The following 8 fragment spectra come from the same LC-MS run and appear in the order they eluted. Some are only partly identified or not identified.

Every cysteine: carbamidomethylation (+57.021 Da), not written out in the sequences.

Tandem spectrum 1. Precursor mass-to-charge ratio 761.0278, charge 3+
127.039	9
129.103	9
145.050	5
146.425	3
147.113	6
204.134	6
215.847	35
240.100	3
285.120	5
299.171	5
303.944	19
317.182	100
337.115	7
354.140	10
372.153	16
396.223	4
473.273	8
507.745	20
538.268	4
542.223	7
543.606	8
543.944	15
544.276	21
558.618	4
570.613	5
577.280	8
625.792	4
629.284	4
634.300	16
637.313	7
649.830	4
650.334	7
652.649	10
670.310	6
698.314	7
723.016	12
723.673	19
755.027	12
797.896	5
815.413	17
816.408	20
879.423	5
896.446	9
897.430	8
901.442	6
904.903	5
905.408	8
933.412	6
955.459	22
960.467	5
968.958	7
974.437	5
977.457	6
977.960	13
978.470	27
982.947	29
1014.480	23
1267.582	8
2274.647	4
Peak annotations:
y1 +K: 147.113
y2 +G: 204.134
y3 +P(+15.99): 317.182
y5 +GV: 473.273
y11: 901.442
y12 +P(+15.99): 1014.480
y12^2: 507.745
y21^2: 955.459
y24^3 +P(+15.99)GS: 723.016
b4: 285.120
b5 +S: 372.153
b7 +P(+15.99)G: 542.223
b14: 1267.582
b14^2: 634.300
b21^2: 904.903
b22^2 +G: 933.412
b23^2 +V: 982.947
y1-H2O: 129.103
y3-H2O: 299.171
b5-H2O: 354.140
b14-NH3^2: 625.792
b23-NH3^2: 974.437
prec-H2O^3: 755.027
P(+15.99)GPK internal: 396.223
b21^2 iso1: 905.408
Best hit: GGP(+15.99)GSP(+15.99)GPKGEKGEP(+15.99)GGAGADGVP(+15.99)GK
Match probability: 0.35
Alternatives: something unlisted, probability 0.65
Observed mass: 2280.062 Da

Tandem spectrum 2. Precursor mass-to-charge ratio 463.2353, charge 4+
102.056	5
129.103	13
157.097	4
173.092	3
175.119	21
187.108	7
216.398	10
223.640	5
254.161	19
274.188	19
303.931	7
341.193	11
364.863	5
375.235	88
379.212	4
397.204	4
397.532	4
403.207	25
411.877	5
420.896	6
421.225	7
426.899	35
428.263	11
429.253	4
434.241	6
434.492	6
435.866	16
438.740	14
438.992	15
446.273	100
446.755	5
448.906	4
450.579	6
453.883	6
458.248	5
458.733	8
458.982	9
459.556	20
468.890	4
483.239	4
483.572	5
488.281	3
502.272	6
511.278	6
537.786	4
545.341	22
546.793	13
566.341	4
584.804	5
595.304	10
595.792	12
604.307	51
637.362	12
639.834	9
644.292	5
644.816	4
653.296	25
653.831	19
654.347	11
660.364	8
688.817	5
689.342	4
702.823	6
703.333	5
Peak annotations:
y1 +R: 175.119
y2 +V: 274.188
y3 +T: 375.235
y4 +A: 446.273
y4^2: 223.640
y5 +V: 545.341
y6 +D: 660.364
b2 +RP: 254.161
b3 +S: 341.193
b5 +PK: 566.341
b11^2: 653.296
b11^3: 435.866
b12^2 +V: 702.823
b12^3: 468.890
y4-H2O: 428.263
b8-H3PO4^2: 446.755
b9-H3PO4^2: 511.278
b10-H3PO4^2: 546.793
b11-H3PO4^2: 604.307
b11-H2O^2: 644.292
prec-H3PO4^4: 438.740
prec-H2O^4: 458.733
prec-NH3^4: 458.982
AT internal: 173.092
imm E: 102.056
prec-H3PO4^4 iso1: 438.992
Best hit: RPSPKES(+79.97)KEADVATVR
Match probability: 0.90
Share of listed intensity explained: 62%
Bond coverage: 9 of 15
Observed mass: 1848.912 Da

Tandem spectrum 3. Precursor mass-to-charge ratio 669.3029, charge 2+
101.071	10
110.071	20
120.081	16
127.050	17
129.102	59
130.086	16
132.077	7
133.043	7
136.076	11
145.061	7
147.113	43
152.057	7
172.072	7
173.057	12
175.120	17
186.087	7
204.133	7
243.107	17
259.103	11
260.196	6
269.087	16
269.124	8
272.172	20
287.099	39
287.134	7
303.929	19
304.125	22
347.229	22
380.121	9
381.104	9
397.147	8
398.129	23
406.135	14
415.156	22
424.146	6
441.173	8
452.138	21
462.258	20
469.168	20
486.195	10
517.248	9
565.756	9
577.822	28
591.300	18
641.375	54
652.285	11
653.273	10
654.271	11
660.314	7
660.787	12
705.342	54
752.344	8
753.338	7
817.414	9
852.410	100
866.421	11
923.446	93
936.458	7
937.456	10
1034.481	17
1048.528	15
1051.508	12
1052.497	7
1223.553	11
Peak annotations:
y1 +K: 147.113
y2 +L: 260.196
y3 +S: 347.229
y4 +D: 462.258
y5 +E: 591.300
y6 +N: 705.342
y7 +F: 852.410
y8 +A: 923.446
y9 +Q: 1051.508
b2 +N(+0.98)G: 173.057
b3 +N: 287.099
b4 +Q: 415.156
b5 +A: 486.195
y1-H2O: 129.102
y1-NH3: 130.086
y9-NH3: 1034.481
y9-H2O^2: 517.248
b3-H2O: 269.087
b4-H2O: 397.147
b4-NH3: 398.129
b5-NH3: 469.168
a2: 145.061
a3: 259.103
prec-NH3^2: 660.787
GN internal: 172.072
NQ internal: 243.107
imm Q: 101.071
imm F: 120.081
Best hit: N(+0.98)GNQAFNEDSLK
Match probability: 0.55
Alternatives: NGN(+0.98)QAFNEDSLK, probability 0.40
The site of the modification is ambiguous.
Observed mass: 1336.591 Da

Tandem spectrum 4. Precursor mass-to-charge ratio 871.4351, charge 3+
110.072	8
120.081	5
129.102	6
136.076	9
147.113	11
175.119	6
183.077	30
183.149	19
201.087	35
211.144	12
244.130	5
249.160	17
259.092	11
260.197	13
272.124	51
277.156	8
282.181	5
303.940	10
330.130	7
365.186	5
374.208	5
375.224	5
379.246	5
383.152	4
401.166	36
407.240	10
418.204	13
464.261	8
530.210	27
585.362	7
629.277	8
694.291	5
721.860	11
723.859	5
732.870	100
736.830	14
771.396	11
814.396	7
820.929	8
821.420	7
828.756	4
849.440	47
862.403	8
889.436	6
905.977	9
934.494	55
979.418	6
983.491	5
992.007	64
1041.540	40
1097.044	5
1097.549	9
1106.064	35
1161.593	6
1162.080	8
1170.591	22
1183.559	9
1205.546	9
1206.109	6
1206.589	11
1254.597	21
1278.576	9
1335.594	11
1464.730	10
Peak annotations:
y1 +R: 175.119
y3 +NE: 418.204
y8: 889.436
y12^2: 721.860
y13^2 +V: 771.396
y14^2 +V: 820.929
y15^2 +G: 849.440
y16^2 +L: 905.977
y17^2 +G: 934.494
y18^2 +D: 992.007
y19^2 +V: 1041.540
y20^2 +E: 1106.064
y21^2 +E: 1170.591
y22^2 +A: 1206.109
y18-NH3^2: 983.491
y20-NH3^2: 1097.549
y21-NH3^2: 1162.080
AE-H2O internal: 183.077
AE internal: 201.087
GSV internal: 244.130
EE internal: 259.092
AAE internal: 272.124
AEE internal: 330.130
AAEE internal: 401.166
imm H: 110.072
imm Y: 136.076
Best hit: (+43.01)-SAAEEVDGLGVVRPHYGSVLDNER
Match probability: 0.40
Alternatives: something unlisted, probability 0.60
Observed mass: 2611.283 Da

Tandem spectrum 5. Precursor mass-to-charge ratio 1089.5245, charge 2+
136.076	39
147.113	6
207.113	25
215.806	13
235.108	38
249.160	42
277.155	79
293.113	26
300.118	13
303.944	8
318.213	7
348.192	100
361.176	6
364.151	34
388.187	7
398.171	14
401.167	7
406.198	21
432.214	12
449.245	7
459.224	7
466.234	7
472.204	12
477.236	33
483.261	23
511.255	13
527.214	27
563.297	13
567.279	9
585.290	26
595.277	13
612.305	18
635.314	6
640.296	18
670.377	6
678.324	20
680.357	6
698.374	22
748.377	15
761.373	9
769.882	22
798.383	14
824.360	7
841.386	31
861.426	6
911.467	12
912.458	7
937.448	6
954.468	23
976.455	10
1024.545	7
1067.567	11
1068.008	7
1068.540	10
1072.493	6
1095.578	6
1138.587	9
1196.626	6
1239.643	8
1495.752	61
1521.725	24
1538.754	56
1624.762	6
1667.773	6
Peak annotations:
y1 +K: 147.113
y2 +K(+43.01): 318.213
y4 +NM: 563.297
y5 +D: 678.324
y6 +Y: 841.386
y7 +L: 954.468
y9 +AL: 1138.587
y10 +T: 1239.643
y13 +PSD: 1538.754
y13^2: 769.882
b2 +LY: 277.155
b3 +A: 348.192
b4 +Y: 511.255
b5 +E: 640.296
y6-NH3: 824.360
y7-NH3: 937.448
y13-NH3: 1521.725
y13-NH3^2: 761.373
a2: 249.160
a4: 483.261
a5: 612.305
YA-CO internal: 207.113
YA internal: 235.108
YE internal: 293.113
PSD internal: 300.118
AYE internal: 364.151
YAY internal: 398.171
PSDT internal: 401.167
PSDTA internal: 472.204
YAYE internal: 527.214
PSDTAL internal: 585.290
imm Y: 136.076
Best hit: LYAYEPSDTALLYDNMK(+43.01)K
Match probability: 0.90
Share of listed intensity explained: 68%
Bond coverage: 12 of 17
Observed mass: 2177.034 Da

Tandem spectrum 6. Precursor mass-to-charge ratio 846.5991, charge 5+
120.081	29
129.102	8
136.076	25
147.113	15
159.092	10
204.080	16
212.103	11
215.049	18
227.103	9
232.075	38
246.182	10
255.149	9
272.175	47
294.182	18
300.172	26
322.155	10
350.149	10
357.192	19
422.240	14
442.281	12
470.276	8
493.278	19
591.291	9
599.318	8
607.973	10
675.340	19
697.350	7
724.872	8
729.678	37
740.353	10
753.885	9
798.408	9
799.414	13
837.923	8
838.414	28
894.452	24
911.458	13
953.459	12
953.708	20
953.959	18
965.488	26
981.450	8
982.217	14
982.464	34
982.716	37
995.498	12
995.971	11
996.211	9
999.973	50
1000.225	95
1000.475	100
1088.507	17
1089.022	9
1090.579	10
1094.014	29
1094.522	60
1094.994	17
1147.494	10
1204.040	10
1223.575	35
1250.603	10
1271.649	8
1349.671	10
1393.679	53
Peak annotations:
y1 +K: 147.113
y2 +V: 246.182
y12: 1349.671
y12^2: 675.340
y13^2 +V: 724.872
y14^2 +F: 798.408
y16^2 +PE: 911.458
y16^3: 607.973
b2 +AC: 232.075
b21^2: 1147.494
b22^2 +L: 1204.040
y1-H2O: 129.102
a2: 204.080
imm F: 120.081
imm Y: 136.076
Best hit: ACADGGANHLYDLTEGERESFLPEFVSGDFDSIRPEVK as its M+1 isotope
Match probability: 0.60
Alternatives: something unlisted, probability 0.40
Observed mass: 4227.959 Da (M+1 peak)

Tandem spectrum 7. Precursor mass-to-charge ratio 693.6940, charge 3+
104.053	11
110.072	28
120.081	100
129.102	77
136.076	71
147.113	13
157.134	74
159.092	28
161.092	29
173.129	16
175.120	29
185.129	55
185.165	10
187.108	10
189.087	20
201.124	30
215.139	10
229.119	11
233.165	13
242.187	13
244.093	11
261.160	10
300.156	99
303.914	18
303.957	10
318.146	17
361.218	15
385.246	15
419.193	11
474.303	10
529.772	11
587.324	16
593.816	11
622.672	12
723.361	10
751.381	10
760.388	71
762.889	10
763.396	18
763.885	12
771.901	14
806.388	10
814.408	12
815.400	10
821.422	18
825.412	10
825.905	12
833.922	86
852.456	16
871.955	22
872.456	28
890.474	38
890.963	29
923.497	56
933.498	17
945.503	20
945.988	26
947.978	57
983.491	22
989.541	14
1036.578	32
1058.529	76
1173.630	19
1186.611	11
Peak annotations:
y1 +R: 175.120
y3 +SV: 361.218
y4 +I: 474.303
y7 +NTY: 852.456
y8 +A: 923.497
y9 +L: 1036.578
y10 +H: 1173.630
y10^2: 587.324
y13^2 +GW(+31.99)A: 760.388
y14^2 +F: 833.922
y16^2 +DL: 947.978
y17^2 +A: 983.491
b2 +LA: 185.129
b3 +D: 300.156
y12-NH3^2: 723.361
y13-H2O^2: 751.381
y14-NH3^2: 825.412
a2: 157.134
IS-CO internal: 173.129
SV internal: 187.108
IS internal: 201.124
DL internal: 229.119
LF-CO internal: 233.165
LF internal: 261.160
imm H: 110.072
imm F: 120.081
imm Y: 136.076
imm W: 159.092
Best hit: LADLFGW(+31.99)AHLANTYISVR
Match probability: 0.85
Alternatives: something unlisted, probability 0.15
Share of listed intensity explained: 59%
Bond coverage: 12 of 17
Observed mass: 2078.060 Da

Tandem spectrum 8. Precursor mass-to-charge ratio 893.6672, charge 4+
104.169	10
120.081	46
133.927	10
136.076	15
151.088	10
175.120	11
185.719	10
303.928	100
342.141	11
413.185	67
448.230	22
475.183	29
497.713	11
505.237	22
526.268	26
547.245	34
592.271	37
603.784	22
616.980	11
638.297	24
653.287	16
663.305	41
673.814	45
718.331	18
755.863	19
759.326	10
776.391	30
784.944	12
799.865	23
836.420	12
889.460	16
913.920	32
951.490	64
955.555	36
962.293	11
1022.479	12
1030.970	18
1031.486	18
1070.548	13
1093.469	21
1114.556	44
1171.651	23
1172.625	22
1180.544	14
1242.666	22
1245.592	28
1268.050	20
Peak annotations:
y1 +R: 175.120
y5: 505.237
y6 +S: 592.271
y7 +A: 663.305
y8 +L: 776.391
y14^2: 755.863
b14^2: 799.865
b16^2 +LD: 913.920
b18^2 +FS: 1030.970
b22^2: 1268.050
PFDD internal: 475.183
imm F: 120.081
imm Y: 136.076
Best hit: HVTYLGCHSDLVTDLDFSPFDDFLLASGSADR as its M+1 isotope
Match probability: 0.90
Share of listed intensity explained: 29%
Bond coverage: 9 of 31
Observed mass: 3570.640 Da (M+1 peak)

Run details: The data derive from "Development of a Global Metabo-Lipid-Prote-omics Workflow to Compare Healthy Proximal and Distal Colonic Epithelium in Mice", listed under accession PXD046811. Sample from Mus musculus. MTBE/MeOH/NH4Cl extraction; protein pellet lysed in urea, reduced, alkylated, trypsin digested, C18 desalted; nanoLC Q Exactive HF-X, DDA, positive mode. Conditions of this sample: genotype: wild type; health: healthy. Protein digestion was performed with trypsin. Instrument and fragmentation method: Q Exactive HF-X, HCD.